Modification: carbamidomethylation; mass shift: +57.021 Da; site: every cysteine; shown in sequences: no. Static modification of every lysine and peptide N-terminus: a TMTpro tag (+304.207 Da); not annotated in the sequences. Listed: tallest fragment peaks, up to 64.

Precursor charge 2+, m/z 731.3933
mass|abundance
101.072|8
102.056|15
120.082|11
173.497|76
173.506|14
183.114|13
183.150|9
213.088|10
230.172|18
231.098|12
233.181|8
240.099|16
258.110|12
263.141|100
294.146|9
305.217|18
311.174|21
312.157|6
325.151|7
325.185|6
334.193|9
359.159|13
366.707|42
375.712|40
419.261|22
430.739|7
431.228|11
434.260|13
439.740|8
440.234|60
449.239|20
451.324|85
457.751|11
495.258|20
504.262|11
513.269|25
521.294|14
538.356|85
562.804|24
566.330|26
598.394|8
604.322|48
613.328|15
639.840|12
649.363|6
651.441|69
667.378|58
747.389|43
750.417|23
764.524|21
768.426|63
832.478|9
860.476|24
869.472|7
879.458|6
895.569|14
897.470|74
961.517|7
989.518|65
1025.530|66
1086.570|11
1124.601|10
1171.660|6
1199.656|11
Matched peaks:
263.141 → y2 +PF
434.260 → b1 +E
521.294 → b2 +S
747.389 → b4 +PE
860.476 → b5 +I
989.518 → b6 +E
1086.570 → b7 +P
1199.656 → b8 +L
832.478 → a5
961.517 → a6
1171.660 → a8
102.056 → imm E
120.082 → imm F
305.217 → cleaved tag
Best candidate: ESPEIEPLPF
Confidence: secure, 99%
Modifications: only the fixed ones | Molecular formula: C62[13C]7H105N11[15N]2O21 | Precursor error: -0.2 ppm | Share of listed intensity explained: 21% | Specificity: one end was not made by the enzyme | Stretches of unproven order: P3-E4, P9-F10

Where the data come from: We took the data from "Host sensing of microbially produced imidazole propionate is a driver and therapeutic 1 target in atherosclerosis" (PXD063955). Sampled organism(s): Mus musculus. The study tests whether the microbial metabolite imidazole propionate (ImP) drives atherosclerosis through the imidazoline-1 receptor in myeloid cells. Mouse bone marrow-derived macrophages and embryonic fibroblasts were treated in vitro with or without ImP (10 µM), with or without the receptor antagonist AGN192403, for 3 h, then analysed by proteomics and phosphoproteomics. Peptides were generated by digestion with trypsin. Instrument and fragmentation method: Orbitrap Fusion, HCD.